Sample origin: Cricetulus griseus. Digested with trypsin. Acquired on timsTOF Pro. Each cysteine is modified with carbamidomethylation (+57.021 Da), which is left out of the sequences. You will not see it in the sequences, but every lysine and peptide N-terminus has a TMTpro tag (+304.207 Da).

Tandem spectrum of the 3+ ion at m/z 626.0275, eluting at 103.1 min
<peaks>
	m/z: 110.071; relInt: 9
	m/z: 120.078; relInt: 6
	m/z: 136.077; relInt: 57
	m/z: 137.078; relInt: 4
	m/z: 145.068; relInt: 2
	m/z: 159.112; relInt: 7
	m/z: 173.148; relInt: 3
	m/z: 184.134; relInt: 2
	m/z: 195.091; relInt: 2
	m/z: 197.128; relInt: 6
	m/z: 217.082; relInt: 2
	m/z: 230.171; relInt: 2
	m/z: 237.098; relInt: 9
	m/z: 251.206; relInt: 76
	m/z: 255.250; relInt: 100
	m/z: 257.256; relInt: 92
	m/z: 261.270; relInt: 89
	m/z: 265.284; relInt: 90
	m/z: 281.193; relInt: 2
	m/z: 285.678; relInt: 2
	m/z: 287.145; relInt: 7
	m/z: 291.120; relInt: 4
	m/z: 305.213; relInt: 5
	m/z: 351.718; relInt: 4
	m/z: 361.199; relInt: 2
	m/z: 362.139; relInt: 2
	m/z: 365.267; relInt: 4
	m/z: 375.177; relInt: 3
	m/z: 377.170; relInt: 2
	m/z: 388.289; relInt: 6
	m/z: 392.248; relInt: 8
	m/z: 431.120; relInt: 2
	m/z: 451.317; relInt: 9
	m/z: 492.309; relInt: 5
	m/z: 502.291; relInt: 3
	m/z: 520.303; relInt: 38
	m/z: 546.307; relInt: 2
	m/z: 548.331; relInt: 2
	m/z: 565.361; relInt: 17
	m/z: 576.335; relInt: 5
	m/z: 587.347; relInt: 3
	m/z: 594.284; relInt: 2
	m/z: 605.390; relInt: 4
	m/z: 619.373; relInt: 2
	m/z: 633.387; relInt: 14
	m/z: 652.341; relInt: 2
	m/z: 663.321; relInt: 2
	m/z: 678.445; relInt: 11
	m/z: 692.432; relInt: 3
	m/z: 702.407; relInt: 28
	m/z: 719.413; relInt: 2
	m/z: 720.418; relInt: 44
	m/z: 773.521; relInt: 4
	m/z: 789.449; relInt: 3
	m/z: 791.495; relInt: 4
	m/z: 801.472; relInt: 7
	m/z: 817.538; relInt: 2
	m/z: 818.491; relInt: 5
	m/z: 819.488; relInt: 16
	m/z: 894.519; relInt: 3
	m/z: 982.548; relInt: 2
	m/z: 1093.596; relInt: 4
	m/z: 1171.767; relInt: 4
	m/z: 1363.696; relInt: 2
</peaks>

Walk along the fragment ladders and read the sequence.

The precursor's neutral mass is 1875.061 Da, given m/z 626.0275 and charge 3+.

y series, read from the C-terminus, starting from water plus a proton (19.018):
y1 451.317: +432.299 = K(+304.21)
y2 565.361: +114.044 = N
y3 678.445: +113.084 = L/I
y5 894.519: +216.074 = possibly D + T, or E + S (order not shown)
Step from the final y ion to the whole peptide (MH+): 981.55 = a gap that this step does not resolve

b-ion ladder, read starting at the N-terminus, from a single proton (1.007):
b1 392.248: +391.241 = S with the terminal +304.21
b2 520.303: +128.055 = Q
b3 633.387: +113.084 = L/I
b4 720.418: +87.031 = S
b5 819.488: +99.070 = V
b6 982.548: +163.060 = Y

Together the steps give SQLSVY[gap 216.074]LNK, with each open stretch written as its mass. Each L may be isoleucine.

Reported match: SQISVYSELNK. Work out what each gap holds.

216.074: SE, 216.075 by calculation
Whole peptide: calculated 1875.060 Da, measured 1875.061.

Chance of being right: 99%
Marked peaks: Y immonium 136.077 | whole tag 305.213 | b1 392.248 | y1 451.317 | a2 492.309 | b2-H2O 502.291 | b2 520.303 | y2-NH3 548.331 | y2 565.361 | a3 605.390 | b3 633.387 | y3 678.445 | b4-H2O 702.407 | b4 720.418 | a5 791.495 | b5-H2O 801.472 | b5 819.488 | y5 894.519 | b6 982.548